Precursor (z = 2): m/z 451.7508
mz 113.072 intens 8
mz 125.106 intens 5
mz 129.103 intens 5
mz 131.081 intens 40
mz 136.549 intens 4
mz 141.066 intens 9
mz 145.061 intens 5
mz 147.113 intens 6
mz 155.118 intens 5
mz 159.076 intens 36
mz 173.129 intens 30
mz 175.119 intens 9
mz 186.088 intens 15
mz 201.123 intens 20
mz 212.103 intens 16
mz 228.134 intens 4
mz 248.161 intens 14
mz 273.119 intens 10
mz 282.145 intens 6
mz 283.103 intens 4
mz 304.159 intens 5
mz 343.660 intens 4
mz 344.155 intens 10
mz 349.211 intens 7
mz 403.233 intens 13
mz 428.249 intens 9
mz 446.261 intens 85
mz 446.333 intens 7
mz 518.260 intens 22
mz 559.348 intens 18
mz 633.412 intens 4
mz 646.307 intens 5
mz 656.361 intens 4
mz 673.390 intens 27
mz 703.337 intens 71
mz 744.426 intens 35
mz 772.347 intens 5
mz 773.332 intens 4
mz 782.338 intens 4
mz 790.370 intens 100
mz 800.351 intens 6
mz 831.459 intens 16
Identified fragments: 129.103 (y1-H2O+), 131.081 (a2+), 141.066 (b2-H2O+), 147.113 (y1+), 159.076 (b2+), 186.088 (int(AN)), 212.103 (b3-H2O+), 228.134 (int(NI)), 248.161 (y2+), 273.119 (int(SAN)), 344.155 (b4+), 349.211 (y3+), 428.249 (y4-H2O+), 446.261 (y4+), 559.348 (y5+), 656.361 (y6-NH3+), 673.390 (y6+), 744.426 (y7+), 831.459 (y8+)
Best hit: ASANIPTTK - 0.99
Calculated mass: 901.4869 Da
Mass error: +0.2 ppm
Matched intensity: 51%
Bonds covered: 8 of 8
Species: Hypsibius exemplaris
Observed mass: 901.487 Da

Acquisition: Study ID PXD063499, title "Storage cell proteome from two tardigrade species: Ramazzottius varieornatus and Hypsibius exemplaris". The study's record names Ramazzottius varieornatus and Hypsibius exemplaris. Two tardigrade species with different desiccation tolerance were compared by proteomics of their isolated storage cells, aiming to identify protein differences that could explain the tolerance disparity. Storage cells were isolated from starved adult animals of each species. Conditions of this sample: material: storage cells; treatment: starved 48 h. Digestion of the proteins employed trypsin. Setup: Orbitrap Exploris 480, HCD.